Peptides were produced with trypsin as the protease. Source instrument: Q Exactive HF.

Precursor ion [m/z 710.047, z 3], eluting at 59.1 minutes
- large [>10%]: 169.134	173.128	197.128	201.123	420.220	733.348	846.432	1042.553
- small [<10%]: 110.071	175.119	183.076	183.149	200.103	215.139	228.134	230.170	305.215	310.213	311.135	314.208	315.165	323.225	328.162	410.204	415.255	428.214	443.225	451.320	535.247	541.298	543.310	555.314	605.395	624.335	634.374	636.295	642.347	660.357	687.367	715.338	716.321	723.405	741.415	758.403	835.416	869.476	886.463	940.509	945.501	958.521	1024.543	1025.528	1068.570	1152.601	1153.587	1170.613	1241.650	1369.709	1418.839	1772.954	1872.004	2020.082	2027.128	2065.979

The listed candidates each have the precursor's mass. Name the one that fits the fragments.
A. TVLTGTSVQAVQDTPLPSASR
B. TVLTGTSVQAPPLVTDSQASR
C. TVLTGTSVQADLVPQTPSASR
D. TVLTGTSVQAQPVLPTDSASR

D

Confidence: very strong
Annotation: 1042.553 = y10 | 733.348 = y7 | 173.128 = a2 | 846.432 = y8 | 201.123 = b2 | 420.220 = y4 | 169.134 = int PV-CO | 197.128 = int PV | 945.501 = y9 | 636.295 = y6 | 741.415 = b8-H2O | 1241.650 = y12 | 642.347 = b7-H2O | 200.103 = int QA | 175.119 = y1 | 716.321 = y7-NH3 | 1170.613 = y11 | 1153.587 = y11-NH3 | 535.247 = y5 | 314.208 = b3 | 958.521 = b10 | 310.213 = int PVL | 1152.601 = y11-H2O | 715.338 = y7-H2O | 1369.709 = y13 | 869.476 = b9-H2O | 215.139 = int LT | 328.162 = int QAQ | 940.509 = b10-H2O | 660.357 = b7 | 1025.528 = y10-NH3 | 555.314 = b6-H2O | 228.134 = int VQ | 1024.543 = y10-H2O | 415.255 = b4 | 1068.570 = b11-H2O | 315.165 = int SVQ